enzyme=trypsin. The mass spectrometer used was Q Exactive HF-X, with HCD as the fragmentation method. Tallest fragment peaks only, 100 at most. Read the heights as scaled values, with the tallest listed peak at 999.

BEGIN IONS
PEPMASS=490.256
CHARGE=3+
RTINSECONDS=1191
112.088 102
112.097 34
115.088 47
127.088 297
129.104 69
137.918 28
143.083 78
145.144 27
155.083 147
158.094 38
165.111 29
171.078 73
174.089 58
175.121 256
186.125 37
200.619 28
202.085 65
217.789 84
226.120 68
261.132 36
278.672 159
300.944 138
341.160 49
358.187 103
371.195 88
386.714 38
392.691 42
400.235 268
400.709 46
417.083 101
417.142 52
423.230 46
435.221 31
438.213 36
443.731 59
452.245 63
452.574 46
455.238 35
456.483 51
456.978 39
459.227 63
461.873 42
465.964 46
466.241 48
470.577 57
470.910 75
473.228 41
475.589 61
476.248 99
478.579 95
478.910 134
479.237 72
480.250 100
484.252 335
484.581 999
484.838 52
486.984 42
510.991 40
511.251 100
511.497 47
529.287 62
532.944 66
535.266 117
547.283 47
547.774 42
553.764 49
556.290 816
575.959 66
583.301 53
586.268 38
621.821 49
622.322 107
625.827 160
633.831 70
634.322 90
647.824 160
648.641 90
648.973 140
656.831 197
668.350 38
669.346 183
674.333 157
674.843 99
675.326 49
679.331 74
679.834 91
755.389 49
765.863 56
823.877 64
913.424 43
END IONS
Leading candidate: NSRPQNSERPQR
Confidence: very high
Mods: none; Chemical formula: C57H97N25O21; Share of listed intensity explained: 53%; Cleavages seen: 10 of 11; Neutral mass: 1467.746 Da; Order not fixed by the main ion series: P10-Q11
Peak identities:
175.121	y1
400.235	y3
200.619	y3 2+
278.672	y4 2+
386.714	y6 2+
443.731	y7 2+
556.290	y9 2+
371.195	y9 3+
423.230	y10 3+
452.245	y11 3+
202.085	b2
358.187	b3
455.238	b4
583.301	b5
392.691	b7 2+
913.424	b8
535.266	b9 2+
647.824	b11 2+
158.094	y1-NH3
668.350	y5-NH3
755.389	y6-NH3
435.221	y7-NH3 2+
547.283	y9-H2O 2+
547.774	y9-NH3 2+
625.827	y10-NH3 2+
669.346	y11-NH3 2+
341.160	b3-NH3
438.213	b4-NH3
679.331	b6-H2O
174.089	a2
484.252	parent-H2O 3+
484.581	parent-NH3 3+
226.120	int. PQ
112.088	Imm-R-NH3